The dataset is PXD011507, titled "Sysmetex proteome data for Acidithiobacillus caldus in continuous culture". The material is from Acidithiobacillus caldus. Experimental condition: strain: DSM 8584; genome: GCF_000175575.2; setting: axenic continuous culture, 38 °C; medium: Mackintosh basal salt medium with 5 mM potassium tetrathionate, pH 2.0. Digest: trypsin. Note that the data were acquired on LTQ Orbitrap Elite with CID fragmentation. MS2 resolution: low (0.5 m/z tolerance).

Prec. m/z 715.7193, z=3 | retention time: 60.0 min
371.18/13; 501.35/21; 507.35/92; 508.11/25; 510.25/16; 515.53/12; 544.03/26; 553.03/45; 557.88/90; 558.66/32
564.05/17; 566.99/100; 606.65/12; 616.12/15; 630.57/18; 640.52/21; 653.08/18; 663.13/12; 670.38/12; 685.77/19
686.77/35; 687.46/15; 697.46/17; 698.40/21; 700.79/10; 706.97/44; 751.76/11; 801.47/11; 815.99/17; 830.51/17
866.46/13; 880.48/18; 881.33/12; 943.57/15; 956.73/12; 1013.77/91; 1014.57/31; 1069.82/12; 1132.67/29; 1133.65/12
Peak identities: 501.35 y4+; 801.47 y7+ +GEN; 1013.77 y9+ +PD; 507.35 y9++; 564.05 y10++ +L; 510.25 b9++; 1132.67 b10+ +L; 566.99 b10++; 371.18 y3-NH3+; 557.88 b10-H2O++; 1014.57 y9+ isotope; 1133.65 b10+ isotope
Interpretation: [Gln->pyro-Glu]-QSHPKPFLTLPDGENLLQK - high
Modifications: cyclisation to pyroglutamate on the N-terminus
Calculated mass: 2144.1266 Da
Error: +4.4 ppm
Bonds covered: 4 of 18
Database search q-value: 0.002
Protein's organism: Acidithiobacillus caldus
Measured neutral mass: 2144.136 Da
Residues whose order the peaks leave open: Q1-T9, P11-D12, G13-N15, L16-K19